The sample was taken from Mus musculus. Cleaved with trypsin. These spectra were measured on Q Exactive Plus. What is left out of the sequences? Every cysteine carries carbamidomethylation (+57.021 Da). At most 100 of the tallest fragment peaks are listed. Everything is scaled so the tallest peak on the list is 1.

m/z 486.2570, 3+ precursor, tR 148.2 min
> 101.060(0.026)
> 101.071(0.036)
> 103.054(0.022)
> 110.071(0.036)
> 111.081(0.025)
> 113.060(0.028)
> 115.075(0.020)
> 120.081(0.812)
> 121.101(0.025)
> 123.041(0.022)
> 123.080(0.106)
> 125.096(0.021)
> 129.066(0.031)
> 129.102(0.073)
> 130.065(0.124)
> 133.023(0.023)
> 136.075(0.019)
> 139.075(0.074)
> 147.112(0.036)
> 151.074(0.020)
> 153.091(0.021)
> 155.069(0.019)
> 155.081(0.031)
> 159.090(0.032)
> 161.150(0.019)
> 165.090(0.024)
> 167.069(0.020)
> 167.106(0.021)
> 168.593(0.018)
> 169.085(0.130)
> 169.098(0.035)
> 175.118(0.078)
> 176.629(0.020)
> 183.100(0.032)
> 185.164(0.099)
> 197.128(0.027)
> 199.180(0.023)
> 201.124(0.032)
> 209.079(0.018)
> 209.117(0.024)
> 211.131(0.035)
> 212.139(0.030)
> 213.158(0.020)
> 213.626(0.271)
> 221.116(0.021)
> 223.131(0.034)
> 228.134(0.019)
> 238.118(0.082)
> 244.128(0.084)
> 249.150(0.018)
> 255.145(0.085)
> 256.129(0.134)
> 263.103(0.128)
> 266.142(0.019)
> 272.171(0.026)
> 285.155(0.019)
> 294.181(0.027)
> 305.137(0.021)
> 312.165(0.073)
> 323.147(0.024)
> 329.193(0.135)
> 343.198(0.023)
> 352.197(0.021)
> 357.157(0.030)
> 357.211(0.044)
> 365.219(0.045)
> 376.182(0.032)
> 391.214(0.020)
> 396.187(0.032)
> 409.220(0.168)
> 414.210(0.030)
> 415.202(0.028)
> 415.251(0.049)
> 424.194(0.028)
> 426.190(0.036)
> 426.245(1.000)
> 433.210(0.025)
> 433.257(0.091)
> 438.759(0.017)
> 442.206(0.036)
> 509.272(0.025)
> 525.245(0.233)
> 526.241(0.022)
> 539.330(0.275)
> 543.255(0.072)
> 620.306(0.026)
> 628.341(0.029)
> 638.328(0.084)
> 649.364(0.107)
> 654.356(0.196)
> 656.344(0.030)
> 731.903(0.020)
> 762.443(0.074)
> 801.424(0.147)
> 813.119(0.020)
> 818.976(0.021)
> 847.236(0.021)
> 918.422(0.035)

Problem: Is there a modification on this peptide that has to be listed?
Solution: No, none to report.

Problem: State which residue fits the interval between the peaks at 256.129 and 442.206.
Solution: Taking the difference yields 186.077, in agreement with tryptophan (W), residue mass 186.079.

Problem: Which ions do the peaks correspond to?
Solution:
* 120.081 = F immonium
* 155.081 = int. PG
* 159.090 = W immonium
* 169.098 = b2
* 175.118 = y1
* 213.626 = y4²⁺
* 228.134 = a3
* 238.118 = b3-H2O
* 255.145 = y2-NH3
* 256.129 = b3
* 263.103 = int. FD
* 272.171 = y2
* 312.165 = y3-NH3
* 329.193 = y3
* 365.219 = int. LPGP
* 409.220 = y4-NH3
* 414.210 = a4
* 424.194 = b4-H2O
* 426.245 = y4
* 442.206 = b4
* 525.245 = b5-H2O
* 539.330 = y5
* 543.255 = b5
* 628.341 = a6
* 638.328 = b6-H2O
* 654.356 = y6
* 656.344 = b6
* 801.424 = y7
* 918.422 = b8

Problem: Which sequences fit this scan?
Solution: PASWTLFDLPGPR
Confidence in the match: firm

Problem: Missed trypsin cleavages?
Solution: Zero missed sites.

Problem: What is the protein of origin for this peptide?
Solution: Pleckstrin homology domain-containing family G member 3 (Plekhg3, Q4VAC9), residues 902 to 914.